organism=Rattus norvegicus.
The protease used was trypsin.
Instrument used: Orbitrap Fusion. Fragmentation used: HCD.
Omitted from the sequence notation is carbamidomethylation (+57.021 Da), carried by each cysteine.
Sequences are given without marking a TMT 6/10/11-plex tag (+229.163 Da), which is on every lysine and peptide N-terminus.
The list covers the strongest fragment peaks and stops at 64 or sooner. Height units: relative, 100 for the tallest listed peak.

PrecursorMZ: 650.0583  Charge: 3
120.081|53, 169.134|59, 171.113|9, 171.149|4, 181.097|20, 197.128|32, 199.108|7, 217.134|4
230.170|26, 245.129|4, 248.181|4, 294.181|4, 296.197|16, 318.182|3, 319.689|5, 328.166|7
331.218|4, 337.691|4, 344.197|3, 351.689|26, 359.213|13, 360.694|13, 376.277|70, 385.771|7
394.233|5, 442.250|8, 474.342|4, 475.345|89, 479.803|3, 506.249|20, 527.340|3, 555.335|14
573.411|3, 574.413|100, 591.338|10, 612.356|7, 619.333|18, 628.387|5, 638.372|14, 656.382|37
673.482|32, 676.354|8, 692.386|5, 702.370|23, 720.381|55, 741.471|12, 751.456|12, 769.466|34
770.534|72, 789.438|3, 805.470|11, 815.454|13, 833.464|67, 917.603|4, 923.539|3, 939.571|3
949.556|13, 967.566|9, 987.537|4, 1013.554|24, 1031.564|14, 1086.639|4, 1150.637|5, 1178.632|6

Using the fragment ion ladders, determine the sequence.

Precursor neutral mass is 1947.153 Da (m/z 650.0583, charge state 3+).

From the C-terminus, the y series, with water plus one proton (19.018) as its origin:
y1 376.277: +357.259 = K(+229.16)
y2 475.345: +99.068 = V
y3 574.413: +99.068 = V
y4 673.482: +99.069 = V
y5 770.534: +97.052 = P
y6 917.603: +147.069 = F
Mass difference, last y ion to MH+: 1030.56 = unidentified residues

Start at 1.007 (a proton) and follow the b series from the N-terminus:
b1 359.213: +358.206 = E with the terminal +229.16
b2 506.249: +147.036 = M(+15.99)
b3 619.333: +113.084 = L/I
b4 720.381: +101.048 = T
b5 833.464: +113.083 = L/I
b7 1031.564: +198.100 = a mass that would fit P + T
b8 1178.632: +147.068 = F

Reading, N- to C-terminus: EM[Oxidation]LTL{198.100}FPVVVK (unresolved stretches are given as masses). L = Leu or Ile.

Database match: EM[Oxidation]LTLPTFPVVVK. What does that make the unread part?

PT accounts for the 198.100 gap (calc. 198.100).
Total: 1947.152 Da calculated, 1947.153 Da from the precursor.

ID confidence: firm
Interpreted peaks: 376.277 [y1+], 475.345 [y2+], 574.413 [y3+], 673.482 [y4+], 770.534 [y5+], 385.771 [y5++], 917.603 [y6+], 359.213 [b1+], 506.249 [b2+], 619.333 [b3+], 720.381 [b4+], 833.464 [b5+], 1031.564 [b7+], 1178.632 [b8+], 442.250 [b2-CH4SO+], 555.335 [b3-CH4SO+], 656.382 [b4-CH4SO+], 702.370 [b4-H2O+], 769.466 [b5-CH4SO+], 815.454 [b5-H2O+], 967.566 [b7-CH4SO+], 1013.554 [b7-H2O+], 331.218 [a1+], 591.338 [a3+], 692.386 [a4+], 805.470 [a5+], 1150.637 [a8+], 169.134 [int PV-CO], 171.113 [int PT-CO], 181.097 [int PT-H2O], 197.128 [int PV], 199.108 [int PT], 217.134 [int FP-CO], 245.129 [int FP], 296.197 [int PVV], 344.197 [int FPV], 120.081 [imm(F)], 230.170 [intact tag]